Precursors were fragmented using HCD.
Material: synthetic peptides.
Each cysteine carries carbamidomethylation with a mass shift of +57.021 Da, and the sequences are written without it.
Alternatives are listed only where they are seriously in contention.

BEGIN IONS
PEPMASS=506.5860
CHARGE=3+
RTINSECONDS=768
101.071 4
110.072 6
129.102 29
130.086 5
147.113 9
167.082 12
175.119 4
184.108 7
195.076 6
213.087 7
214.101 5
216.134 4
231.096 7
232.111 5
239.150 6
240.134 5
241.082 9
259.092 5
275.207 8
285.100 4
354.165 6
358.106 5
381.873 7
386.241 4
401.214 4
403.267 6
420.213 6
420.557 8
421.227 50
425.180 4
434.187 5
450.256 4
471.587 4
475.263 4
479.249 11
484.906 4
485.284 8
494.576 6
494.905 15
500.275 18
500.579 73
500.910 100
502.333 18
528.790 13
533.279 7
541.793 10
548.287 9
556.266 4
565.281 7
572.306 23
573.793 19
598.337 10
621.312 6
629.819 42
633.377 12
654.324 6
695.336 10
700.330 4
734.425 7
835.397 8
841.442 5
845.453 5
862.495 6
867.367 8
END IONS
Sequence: QMDSSKPMGAPRGR (highly likely, 90%)
Precursor error: +8.1 ppm
Intensity explained: 48%
Bonds covered: 6 of 13
Observed mass: 1516.736 Da
Order not shown by the fragments: S5-K6, P7-G13
Interpreted peaks: {"175.119": "y1", "841.442": "y8", "421.227": "y8(2+)", "528.790": "y10(2+)", "572.306": "y11(2+)", "381.873": "y11(3+)", "629.819": "y12(2+)", "420.213": "y12(3+)", "695.336": "y13(2+)", "621.312": "y12-NH3(2+)", "358.106": "b3-NH3", "101.071": "a1", "232.111": "a2", "500.579": "precursor-H2O(3+)", "500.910": "precursor-NH3(3+)", "216.134": "internal SK"}